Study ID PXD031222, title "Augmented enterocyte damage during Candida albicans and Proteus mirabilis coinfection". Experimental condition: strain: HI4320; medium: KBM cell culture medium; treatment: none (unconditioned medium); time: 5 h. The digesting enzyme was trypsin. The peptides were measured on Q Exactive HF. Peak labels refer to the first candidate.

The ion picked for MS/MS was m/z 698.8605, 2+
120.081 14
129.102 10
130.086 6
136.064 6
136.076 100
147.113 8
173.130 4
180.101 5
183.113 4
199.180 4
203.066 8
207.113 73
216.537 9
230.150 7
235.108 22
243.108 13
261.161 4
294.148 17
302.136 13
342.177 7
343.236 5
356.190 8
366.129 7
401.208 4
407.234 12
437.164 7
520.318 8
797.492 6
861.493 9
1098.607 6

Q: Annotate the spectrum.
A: 147.113: y_1, 294.148: y_2, 407.234: y_3, 520.318: y_4, 861.493: y_7, 235.108: b_2, 437.164: b_4, 129.102: y_1-H2O, 130.086: y_1-NH3, 230.150: y_2-CH4SO, 343.236: y_3-CH4SO, 797.492: y_7-CH4SO, 207.113: a_2, 203.066: int SD, 243.108: int NQ, 302.136: int SDV, 342.177: int VNQ, 356.190: int NQL, 366.129: int YSD, 136.076: imm Y

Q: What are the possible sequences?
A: {"AYSDVVNQLLM[Oxidation]K": "99%"}

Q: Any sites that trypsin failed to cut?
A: Count: 0.

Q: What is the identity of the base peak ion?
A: m/z 136.076 is assigned as imm Y, that is, the immonium ion of tyrosine.

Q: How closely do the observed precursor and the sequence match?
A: The error is -0.3 ppm relative to the theoretical m/z of 698.8607.